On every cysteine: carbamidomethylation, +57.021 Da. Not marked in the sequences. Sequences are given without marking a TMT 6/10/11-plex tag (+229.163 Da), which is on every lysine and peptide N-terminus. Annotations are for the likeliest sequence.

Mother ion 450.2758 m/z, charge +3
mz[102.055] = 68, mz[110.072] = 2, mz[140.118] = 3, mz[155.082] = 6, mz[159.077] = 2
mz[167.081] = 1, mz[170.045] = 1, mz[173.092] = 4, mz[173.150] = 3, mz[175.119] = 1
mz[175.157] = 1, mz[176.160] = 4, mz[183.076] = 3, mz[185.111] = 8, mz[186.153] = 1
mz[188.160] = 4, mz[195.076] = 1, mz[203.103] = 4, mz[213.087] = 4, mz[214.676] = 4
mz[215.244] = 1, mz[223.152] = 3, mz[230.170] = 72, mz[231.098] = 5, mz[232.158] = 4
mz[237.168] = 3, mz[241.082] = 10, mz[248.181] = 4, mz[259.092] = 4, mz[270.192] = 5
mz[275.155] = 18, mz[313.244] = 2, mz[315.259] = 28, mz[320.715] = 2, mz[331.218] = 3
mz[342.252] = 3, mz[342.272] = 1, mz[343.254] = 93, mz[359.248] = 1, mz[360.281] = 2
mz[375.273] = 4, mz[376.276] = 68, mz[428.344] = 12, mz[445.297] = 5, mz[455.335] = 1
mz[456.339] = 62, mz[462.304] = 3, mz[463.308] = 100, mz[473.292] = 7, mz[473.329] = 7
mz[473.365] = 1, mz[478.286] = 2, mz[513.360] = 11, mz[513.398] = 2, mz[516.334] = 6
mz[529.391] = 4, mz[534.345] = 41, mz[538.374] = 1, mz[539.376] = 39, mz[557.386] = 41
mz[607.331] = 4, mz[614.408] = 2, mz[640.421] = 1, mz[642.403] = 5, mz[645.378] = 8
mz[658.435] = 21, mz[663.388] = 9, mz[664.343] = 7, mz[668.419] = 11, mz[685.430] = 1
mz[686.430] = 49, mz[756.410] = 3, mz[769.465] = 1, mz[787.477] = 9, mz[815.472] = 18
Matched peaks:
376.276	y1 +K
463.308	y2 +S
232.158	y2++
534.345	y3 +A
663.388	y4 +E
343.254	b1 +L
456.339	b2 +I
557.386	b3 +T
686.430	b4 +E
815.472	b5 +E
359.248	y1-NH3
445.297	y2-H2O
223.152	y2-H2O++
516.334	y3-H2O
645.378	y4-H2O
539.376	b3-H2O
668.419	b4-H2O
315.259	a1
428.344	a2
529.391	a3
658.435	a4
787.477	a5
159.077	int(AS)
203.103	int(TE-CO)
213.087	int(TE-H2O)
231.098	int(TE)
241.082	int(EE-H2O)
259.092	int(EE)
102.055	immonium E
230.170	intact tag
Rank 1: LITEEASK (confident, 99%)
Elemental formula: C54[13C]8H107N11[15N]2O19; Precursor mass error: +3.0 ppm; Explained intensity: 84%; Source protein: Isocitrate dehydrogenase [NAD] subunit alpha, mitochondrial (Idh3a, Q9D6R2); Organism: Mus musculus; Measured neutral mass: 1347.806 Da; Stretches of unproven order: none

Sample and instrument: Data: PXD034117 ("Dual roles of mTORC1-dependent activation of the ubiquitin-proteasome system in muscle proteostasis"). Taxonomy: Mus musculus. Gastrocnemius or tibialis anterior lysed in SDC, trypsin digested, TMT 10-plex labeled, high-pH fractionated into 12 fractions; nanoLC (EASY-nLC 1000, C18, 90 min gradient) on Q Exactive HF, HCD. Experimental condition: material: skeletal muscle. Digestion protease: trypsin. For these measurements the instrument was Q Exactive HF.